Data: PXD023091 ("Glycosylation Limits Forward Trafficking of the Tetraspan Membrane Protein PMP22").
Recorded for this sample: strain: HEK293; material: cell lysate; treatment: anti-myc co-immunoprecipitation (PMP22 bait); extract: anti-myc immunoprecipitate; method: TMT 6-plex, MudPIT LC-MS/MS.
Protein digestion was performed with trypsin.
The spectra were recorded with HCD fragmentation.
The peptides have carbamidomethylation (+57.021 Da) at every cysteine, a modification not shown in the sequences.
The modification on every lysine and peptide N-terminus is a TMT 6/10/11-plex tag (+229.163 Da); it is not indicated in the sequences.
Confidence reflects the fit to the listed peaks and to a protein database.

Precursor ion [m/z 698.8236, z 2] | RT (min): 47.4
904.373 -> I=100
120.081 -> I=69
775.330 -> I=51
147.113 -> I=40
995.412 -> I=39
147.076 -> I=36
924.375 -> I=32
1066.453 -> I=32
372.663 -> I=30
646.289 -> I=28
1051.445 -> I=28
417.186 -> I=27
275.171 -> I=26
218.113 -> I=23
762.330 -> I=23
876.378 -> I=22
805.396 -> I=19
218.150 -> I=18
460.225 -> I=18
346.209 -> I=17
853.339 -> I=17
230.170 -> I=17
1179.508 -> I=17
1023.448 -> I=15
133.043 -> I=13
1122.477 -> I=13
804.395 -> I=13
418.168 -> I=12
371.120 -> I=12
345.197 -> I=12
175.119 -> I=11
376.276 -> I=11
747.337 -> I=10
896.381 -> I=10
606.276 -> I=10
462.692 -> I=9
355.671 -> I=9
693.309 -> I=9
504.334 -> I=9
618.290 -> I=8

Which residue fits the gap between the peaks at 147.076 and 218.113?
The step is 71.037; alanine (A) has residue mass 71.037 and matches it.

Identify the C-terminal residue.
Q = glutamine.

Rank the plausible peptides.
ESCSCAAALAQ - confident, 99%

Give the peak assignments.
{"imm(C(cam))": 133.043, "y1+": 147.076, "y2+": 218.113, "whole tag": 230.170, "b3+": 606.276, "b4+": 693.309, "b5+": 853.339, "a6+": 896.381, "b6+": 924.375, "b7+": 995.412, "b8+": 1066.453}

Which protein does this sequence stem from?
Dynein axonemal assembly factor 5 (DNAAF5, Q86Y56), residues 185 to 195.

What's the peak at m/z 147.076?
The peak at m/z 147.076 belongs to y1+, i.e. the last residue (Q), charge 1+.

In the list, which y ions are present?
y1 and y2.

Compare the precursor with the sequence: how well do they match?
Calc. m/z 698.8235, error +0.1 ppm.